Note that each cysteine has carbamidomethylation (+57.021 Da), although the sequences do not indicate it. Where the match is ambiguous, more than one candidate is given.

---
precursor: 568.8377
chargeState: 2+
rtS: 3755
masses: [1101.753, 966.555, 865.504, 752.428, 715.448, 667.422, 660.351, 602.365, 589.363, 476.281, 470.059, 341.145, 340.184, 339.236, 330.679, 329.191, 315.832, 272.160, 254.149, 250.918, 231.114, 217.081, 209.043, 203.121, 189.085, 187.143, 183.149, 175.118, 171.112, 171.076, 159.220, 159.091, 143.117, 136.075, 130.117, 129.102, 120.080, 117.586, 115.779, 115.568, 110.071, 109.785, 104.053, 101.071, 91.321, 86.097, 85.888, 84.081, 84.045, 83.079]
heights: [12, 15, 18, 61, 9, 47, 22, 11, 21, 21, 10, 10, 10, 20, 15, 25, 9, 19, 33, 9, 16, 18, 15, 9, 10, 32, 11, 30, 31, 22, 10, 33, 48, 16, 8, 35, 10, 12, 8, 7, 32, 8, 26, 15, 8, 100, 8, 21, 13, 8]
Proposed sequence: AVTLYLSTLR [near certain, 99%]
PTMs: none; Error: +0.6 ppm; Backbone bonds with an ion: 6 of 9; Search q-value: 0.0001; Protein match: Putative dihem cytochrome c (NITMOv2_0741, A0A0K2G990); Taxon: Nitrospira moscoviensis; Observed mass: 1135.661 Da; Stretches of unproven order: A1-V2, S7-L9
Annotation:
86.097,L/I immonium
752.428,y6
143.117,a2
254.149,b3-H2O
171.112,b2
175.118,y1
171.076,ST-H2O internal
589.363,y5
476.281,y4
272.160,b3
865.504,y7
136.075,Y immonium
966.555,y8
189.085,ST internal

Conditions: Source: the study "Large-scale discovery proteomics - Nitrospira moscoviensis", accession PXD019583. The sample is from Nitrospira moscoviensis. Conditions of this sample: run type: fraction series; strain: M-1; genome: NZ_CP011801.1; material: cells; medium: NOB mineral salts medium with nitrite; setting: membrane bioreactor, steady state; extract: soluble protein fraction, high pH reversed-phase fractionated; fraction: high pH fraction 7. Digested with trypsin. Tandem mass spectra were obtained on Q Exactive.